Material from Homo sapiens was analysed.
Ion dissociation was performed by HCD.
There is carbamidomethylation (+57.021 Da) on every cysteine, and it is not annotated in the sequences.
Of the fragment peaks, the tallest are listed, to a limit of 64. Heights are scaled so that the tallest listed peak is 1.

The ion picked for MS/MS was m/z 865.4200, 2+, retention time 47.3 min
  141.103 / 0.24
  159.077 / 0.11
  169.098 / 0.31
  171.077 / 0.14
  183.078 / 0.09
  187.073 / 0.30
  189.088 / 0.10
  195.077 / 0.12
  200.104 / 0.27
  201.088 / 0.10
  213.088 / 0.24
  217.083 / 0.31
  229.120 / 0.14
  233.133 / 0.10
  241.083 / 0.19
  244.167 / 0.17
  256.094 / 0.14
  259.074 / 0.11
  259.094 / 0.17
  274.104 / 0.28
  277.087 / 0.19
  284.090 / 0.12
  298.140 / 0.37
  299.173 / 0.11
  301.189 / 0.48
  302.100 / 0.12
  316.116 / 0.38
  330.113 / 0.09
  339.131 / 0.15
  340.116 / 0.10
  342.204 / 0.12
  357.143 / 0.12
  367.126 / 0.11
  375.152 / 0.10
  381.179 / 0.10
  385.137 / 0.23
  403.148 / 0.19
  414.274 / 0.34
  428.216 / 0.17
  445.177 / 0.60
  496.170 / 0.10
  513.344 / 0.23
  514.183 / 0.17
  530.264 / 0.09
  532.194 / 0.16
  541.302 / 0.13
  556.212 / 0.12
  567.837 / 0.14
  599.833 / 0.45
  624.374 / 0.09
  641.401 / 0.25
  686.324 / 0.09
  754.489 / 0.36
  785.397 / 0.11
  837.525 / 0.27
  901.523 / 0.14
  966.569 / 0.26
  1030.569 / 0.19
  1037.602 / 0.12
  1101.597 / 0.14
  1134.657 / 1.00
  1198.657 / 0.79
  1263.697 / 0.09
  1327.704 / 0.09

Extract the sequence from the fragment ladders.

Taking the precursor at m/z 865.4200 with its charge of 2+, we get a neutral mass of 1728.825 Da.

The y series is read from the C-terminus and starts from water plus a proton (19.018):
y2 244.167: +225.149 = a gap consistent with K + P
y3 301.189: +57.022 = G
y4 414.274: +113.085 = L/I
y5 513.344: +99.070 = V
y6 641.401: +128.057 = Q
y7 754.489: +113.088 = L/I
y8 901.523: +147.034 = M(+15.99)
y9 1030.569: +129.046 = E
y10 1101.597: +71.028 = A
y11 1198.657: +97.060 = P
y12 1327.704: +129.047 = E
The whole peptide (MH+) lies 402.13 above the last y ion, matching a gap that this step does not resolve

From the N-terminus, the b series, with one proton (1.007) as its origin:
b2 217.083: +216.076 = a gap consistent with D + T, or E + S
b3 274.104: +57.021 = G
b4 403.148: +129.044 = E
b5 532.194: +129.046 = E

That gives <216.076>GEEPAEM(+15.99)LQVLG<225.149>; these steps do not settle the rest. L stands for leucine or isoleucine, which have the same mass.

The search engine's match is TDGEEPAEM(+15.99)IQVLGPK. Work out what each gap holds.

Gap 216.076 -> TD (216.075)
Gap 225.149 -> PK (225.148)
The whole peptide comes to 1728.824 Da, against 1728.825 measured.

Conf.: very high
Assignments: y2 = 244.17 | y3 = 301.19 | y4 = 414.27 | y5 = 513.34 | y6 = 641.40 | y7 = 754.49 | y8 = 901.52 | y9 = 1030.57 | y10 = 1101.60 | y11 = 1198.66 | y11 2+ = 599.83 | y12 = 1327.70 | b2 = 217.08 | b3 = 274.10 | b4 = 403.15 | b5 = 532.19 | y6-NH3 = 624.37 | y8-CH4SO = 837.53 | y9-CH4SO = 966.57 | y10-CH4SO = 1037.60 | y11-CH4SO = 1134.66 | y11-CH4SO 2+ = 567.84 | y12-CH4SO = 1263.70 | b3-H2O = 256.09 | b4-H2O = 385.14 | b5-H2O = 514.18 | a2 = 189.09 | a4 = 375.15 | DGE-H2O internal = 284.09 | EPA internal = 298.14 | DGE internal = 302.10 | GEE internal = 316.12 | PAEM(+15.99) internal = 445.18 | PAEM(+15.99)IQ internal = 686.32